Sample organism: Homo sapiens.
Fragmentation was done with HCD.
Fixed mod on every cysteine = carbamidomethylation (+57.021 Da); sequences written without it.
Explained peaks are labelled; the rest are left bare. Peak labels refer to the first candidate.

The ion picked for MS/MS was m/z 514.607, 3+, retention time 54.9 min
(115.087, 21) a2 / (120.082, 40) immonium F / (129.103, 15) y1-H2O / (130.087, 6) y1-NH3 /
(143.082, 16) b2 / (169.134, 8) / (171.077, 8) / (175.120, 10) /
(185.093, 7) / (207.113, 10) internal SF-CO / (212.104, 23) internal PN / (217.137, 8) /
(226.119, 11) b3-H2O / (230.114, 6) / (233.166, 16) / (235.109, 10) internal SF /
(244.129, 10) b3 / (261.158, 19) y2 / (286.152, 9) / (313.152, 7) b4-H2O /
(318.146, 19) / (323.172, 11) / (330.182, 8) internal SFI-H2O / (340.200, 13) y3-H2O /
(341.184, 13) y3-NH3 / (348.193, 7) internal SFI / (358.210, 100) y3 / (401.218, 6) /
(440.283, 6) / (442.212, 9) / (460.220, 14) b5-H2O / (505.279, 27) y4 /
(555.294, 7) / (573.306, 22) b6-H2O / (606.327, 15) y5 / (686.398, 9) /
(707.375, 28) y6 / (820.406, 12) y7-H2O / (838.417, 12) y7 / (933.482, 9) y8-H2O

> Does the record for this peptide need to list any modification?
No, there is none to report.

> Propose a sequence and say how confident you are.
AATSFILMTTFPNK (0.99)

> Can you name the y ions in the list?
y2, y3, y4, y5, y6 and y7.

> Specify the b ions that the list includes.
b2 and b3.

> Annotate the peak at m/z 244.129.
The annotation at m/z 244.129 is b3, which stands for the first 3 residues (AAT), charge 1+.

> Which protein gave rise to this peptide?
NSFL1 cofactor p47 (NSFL1C, Q9UNZ2), residues 333 to 346.